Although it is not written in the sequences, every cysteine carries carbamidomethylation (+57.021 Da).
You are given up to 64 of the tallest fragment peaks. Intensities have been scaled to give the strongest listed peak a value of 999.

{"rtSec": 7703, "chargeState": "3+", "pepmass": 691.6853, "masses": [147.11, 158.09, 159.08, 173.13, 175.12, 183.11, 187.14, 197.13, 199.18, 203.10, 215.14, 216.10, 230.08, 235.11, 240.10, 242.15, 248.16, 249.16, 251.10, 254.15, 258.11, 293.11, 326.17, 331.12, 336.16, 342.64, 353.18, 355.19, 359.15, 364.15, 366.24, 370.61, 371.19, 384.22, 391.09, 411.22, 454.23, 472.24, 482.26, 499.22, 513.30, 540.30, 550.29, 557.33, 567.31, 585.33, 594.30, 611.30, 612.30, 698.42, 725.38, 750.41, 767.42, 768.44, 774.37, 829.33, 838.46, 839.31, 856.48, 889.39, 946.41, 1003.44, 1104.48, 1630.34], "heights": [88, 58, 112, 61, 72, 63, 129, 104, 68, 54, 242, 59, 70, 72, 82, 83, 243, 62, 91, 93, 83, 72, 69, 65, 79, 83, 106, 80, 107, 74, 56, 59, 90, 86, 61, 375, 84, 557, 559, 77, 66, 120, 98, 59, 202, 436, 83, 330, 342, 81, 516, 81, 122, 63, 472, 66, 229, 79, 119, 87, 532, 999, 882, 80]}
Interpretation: LTEQLISAITGGDYEAYTK - 99%
Error: +1.3 ppm
Explained intensity: 72%
Backbone bonds with an ion: 15 of 18
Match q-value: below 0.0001
From protein: calcium/calmodulin-dependent protein kinase (MEDL_34569, A0A8S3SJZ9)
Protein's organism: Mytilus edulis
Residues whose order the peaks leave open: L1-T2, E3-Q4, S7-A8
Interpreted peaks:
m/z 147.11: y1
m/z 248.16: y2
m/z 411.22: y3
m/z 482.26: y4
m/z 611.30: y5
m/z 774.37: y6
m/z 889.39: y7
m/z 946.41: y8
m/z 1003.44: y9
m/z 1104.48: y10
m/z 215.14: b2
m/z 472.24: b4
m/z 585.33: b5
m/z 698.42: b6
m/z 856.48: b8
m/z 197.13: b2-H2O
m/z 326.17: b3-H2O
m/z 454.23: b4-H2O
m/z 567.31: b5-H2O
m/z 838.46: b8-H2O
m/z 187.14: a2
m/z 557.33: a5
m/z 159.08: internal-SA
m/z 216.10: internal-TGG
m/z 230.08: internal-GGD
m/z 235.11: internal-AY
m/z 240.10: internal-EQ-H2O
m/z 242.15: internal-QL
m/z 258.11: internal-EQ
m/z 293.11: internal-YE
m/z 331.12: internal-TGGD
m/z 353.18: internal-EQL-H2O
m/z 359.15: internal-TEQ
m/z 371.19: internal-EQL

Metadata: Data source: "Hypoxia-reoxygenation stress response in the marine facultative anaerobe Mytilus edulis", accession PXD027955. The biological material was derived from Mytilus edulis. Experimental condition: material: digestive gland mitochondria; extract: phosphoprotein enrichment; treatment: normoxic control. The protein sample was treated with trypsin for digestion. The instrument in this experiment was Q Exactive.